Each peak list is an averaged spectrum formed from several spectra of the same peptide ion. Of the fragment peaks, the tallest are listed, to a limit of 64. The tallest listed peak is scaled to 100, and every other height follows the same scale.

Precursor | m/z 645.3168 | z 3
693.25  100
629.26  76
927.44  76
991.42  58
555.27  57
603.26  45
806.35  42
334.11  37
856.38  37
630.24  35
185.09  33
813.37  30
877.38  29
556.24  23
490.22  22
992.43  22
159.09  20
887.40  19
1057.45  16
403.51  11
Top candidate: KTMEINPENAIM[Oxidation]EELR
Assignment confidence: fairly confident
Modifications: oxidation on M12
Cleavages seen: 6 of 15
Interpreted peaks: y5 at 693.25, y6 at 806.35, y6^2 at 403.51, y7 at 877.38, y8 at 991.42, b4 at 490.22, b5 at 603.26, b9 at 1057.45, y8 isotope at 992.43

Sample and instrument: Sampled organism(s): Zea mays. The method of fragmentation was HCD. Fragments were measured at unit resolution, so match them within 0.5 m/z.